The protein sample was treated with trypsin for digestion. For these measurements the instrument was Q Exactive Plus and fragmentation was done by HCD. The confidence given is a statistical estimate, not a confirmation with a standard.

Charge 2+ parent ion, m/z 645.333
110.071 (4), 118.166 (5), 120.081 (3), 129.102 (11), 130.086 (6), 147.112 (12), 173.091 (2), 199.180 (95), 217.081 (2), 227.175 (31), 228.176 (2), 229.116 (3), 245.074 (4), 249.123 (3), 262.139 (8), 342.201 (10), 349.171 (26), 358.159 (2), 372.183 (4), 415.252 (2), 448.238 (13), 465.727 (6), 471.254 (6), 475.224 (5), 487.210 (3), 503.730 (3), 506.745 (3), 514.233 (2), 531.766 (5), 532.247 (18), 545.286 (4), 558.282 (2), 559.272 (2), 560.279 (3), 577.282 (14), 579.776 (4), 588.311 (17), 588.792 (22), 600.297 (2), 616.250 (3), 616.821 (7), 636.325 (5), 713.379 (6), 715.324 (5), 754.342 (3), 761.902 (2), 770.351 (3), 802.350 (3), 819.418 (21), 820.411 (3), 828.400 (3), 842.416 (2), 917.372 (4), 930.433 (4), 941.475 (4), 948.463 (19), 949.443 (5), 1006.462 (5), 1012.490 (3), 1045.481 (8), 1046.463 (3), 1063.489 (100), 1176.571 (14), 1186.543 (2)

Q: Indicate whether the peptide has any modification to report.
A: Yes, as follows: a diglycine remnant of ubiquitin on K5.

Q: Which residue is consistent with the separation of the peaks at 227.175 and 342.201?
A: Peak-to-peak difference 115.026; matches aspartate (D), residue mass 115.027.

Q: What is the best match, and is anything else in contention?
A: LLDEK[GG]EVSDK (prob. 99%)

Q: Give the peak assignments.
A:
ion	m/z
y1	147.112
y2	262.139
y3	349.171
y4	448.238
y5	577.282
y6	819.418
y7	948.463
y8	1063.489
y8^2	532.247
y9	1176.571
y9^2	588.792
b2	227.175
b3	342.201
b5	713.379
b6	842.416
y1-H2O	129.102
y1-NH3	130.086
y5-H2O	559.272
y7-H2O^2	465.727
y8-H2O	1045.481
y8-NH3	1046.463
a2	199.180
p-H2O^2	636.325
int. LD	229.116
int. LDE	358.159
int. K[GG]EV	471.254
int. DEK[GG]	487.210
int. LDEK[GG]	600.297
b2 isotope	228.176

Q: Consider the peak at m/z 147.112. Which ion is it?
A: The signal at m/z 147.112 corresponds to y1, namely the last residue (K), charge 1+.